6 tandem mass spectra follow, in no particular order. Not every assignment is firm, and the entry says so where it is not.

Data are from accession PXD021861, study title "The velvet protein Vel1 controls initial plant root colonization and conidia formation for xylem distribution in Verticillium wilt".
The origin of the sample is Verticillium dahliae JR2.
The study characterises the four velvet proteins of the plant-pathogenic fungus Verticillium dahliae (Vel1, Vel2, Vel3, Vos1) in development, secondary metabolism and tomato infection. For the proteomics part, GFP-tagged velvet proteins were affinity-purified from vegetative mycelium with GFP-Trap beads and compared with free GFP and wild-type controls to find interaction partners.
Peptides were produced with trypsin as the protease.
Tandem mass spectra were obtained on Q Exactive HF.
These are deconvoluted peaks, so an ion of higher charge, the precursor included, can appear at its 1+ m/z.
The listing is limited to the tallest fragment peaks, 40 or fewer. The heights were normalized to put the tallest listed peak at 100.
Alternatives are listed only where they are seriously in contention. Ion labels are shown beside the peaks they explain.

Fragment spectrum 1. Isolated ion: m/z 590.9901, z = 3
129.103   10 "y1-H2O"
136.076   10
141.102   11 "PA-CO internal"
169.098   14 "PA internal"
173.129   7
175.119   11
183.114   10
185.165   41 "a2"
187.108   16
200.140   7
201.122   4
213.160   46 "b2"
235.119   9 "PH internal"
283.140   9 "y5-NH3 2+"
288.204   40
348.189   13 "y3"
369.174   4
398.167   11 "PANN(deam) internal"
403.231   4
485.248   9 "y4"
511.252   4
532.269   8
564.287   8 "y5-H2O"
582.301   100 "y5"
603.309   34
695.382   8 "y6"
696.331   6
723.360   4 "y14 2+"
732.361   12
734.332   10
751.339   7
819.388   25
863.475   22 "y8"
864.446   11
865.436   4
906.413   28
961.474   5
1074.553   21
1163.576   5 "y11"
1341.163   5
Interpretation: IVLPANN(deam)GQPAIPHNSK
Reliability: 85%
Intensity explained: 52%

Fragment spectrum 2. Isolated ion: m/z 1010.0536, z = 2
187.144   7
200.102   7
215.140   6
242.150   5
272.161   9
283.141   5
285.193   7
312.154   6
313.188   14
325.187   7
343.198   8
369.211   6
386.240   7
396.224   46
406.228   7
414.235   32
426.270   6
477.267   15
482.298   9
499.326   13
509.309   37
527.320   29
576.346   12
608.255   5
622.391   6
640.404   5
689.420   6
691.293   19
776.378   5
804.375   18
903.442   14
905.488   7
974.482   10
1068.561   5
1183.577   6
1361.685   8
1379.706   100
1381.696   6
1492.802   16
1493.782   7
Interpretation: none found

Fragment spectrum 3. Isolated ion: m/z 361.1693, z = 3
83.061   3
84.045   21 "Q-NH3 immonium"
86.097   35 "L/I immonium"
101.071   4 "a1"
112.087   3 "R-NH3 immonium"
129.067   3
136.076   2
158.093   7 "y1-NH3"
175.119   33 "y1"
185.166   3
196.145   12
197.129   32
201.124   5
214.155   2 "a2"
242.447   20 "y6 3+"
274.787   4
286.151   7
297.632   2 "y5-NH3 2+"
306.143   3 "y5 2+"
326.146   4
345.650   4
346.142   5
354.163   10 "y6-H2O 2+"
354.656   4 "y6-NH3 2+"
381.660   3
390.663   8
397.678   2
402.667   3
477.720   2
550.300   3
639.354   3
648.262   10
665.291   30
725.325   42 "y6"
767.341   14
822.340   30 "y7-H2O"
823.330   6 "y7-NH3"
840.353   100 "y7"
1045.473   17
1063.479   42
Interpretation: QLDNIVGER, carrying a calcium ion in place of two protons (+37.947 Da) at an undetermined site
Reliability: 85%

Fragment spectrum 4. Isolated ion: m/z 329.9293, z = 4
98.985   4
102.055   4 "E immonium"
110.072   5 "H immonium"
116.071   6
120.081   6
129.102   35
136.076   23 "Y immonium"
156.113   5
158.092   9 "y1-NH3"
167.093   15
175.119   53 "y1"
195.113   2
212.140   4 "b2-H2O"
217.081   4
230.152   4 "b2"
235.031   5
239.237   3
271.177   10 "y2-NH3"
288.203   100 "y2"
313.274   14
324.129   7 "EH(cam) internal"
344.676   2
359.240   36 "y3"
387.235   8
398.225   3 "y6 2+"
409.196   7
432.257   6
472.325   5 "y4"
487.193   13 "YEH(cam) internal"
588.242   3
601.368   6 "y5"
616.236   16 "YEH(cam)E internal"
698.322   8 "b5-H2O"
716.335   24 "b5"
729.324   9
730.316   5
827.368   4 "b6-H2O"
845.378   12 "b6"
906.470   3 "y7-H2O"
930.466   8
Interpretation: TKYEH(cam)ELALR
Reliability: 50%
Lower-ranked matches: (cam)-TKYEHELALR (prob. 20%)
The fragments leave the site open.

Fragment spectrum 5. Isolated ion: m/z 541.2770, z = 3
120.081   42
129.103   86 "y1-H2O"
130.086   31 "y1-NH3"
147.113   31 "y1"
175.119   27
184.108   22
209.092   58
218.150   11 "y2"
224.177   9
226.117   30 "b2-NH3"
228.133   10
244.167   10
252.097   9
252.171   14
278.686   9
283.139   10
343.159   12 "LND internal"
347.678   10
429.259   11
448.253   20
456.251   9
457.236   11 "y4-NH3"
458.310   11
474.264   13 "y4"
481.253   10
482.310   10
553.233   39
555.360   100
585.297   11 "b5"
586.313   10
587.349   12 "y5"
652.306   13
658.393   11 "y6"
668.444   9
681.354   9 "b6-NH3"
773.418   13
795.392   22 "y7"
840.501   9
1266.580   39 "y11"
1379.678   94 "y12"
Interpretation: NKLNDLEDALQQAK with a sodium ion in place of a proton (+21.982 Da) (unlocalised)
Reliability: 90%

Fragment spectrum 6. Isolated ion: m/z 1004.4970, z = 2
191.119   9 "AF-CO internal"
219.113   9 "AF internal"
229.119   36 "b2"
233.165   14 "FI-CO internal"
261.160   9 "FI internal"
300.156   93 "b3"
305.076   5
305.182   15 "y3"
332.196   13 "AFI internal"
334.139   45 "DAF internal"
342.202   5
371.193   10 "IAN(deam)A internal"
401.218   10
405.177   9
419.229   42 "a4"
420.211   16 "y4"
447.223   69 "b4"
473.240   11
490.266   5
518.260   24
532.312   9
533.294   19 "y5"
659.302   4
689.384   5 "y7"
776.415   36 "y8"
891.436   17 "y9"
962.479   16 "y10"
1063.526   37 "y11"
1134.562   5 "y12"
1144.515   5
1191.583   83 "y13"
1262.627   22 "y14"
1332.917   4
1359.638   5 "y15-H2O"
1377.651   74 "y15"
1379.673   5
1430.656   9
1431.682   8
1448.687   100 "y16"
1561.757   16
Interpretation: IDAFIAN(deam)AGATADSGVIDGTK
Reliability: 99%
Intensity explained: 86% | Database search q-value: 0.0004